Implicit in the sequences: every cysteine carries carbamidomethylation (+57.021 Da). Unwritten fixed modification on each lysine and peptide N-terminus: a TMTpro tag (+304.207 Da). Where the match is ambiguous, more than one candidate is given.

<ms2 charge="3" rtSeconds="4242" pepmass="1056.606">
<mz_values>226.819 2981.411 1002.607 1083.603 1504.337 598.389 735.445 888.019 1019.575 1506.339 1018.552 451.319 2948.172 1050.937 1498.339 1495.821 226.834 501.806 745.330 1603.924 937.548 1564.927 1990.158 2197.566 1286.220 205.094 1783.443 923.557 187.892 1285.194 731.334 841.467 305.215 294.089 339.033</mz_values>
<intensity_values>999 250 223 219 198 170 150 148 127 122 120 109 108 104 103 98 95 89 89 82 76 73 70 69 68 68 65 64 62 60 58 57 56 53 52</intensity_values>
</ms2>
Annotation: 305.22 = whole tag, 451.32 = y1, 501.81 = y6^2, 598.39 = y2, 735.45 = y3, 888.02 = b10^2, 937.55 = b11^2, 1002.61 = y6, 1018.55 = b6, 1050.94 = precursor-17^3, 1083.60 = b13^2, 1603.92 = y11
First choice: VLRDDDNKPLVYEPGLHFK
ID confidence: 90%
Molecular formula: C127[13C]21H234N30[15N]6O39
Calculated mass: 3166.7961 Da
Explained intensity: 34%
Neutral mass: 3166.796 Da
Order not shown by the fragments: V1-D6, N7-K8, P9-L10, Y12-E13, P14-L16

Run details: Digestion: trypsin. The experiment used Orbitrap Fusion Lumos as its mass spectrometer.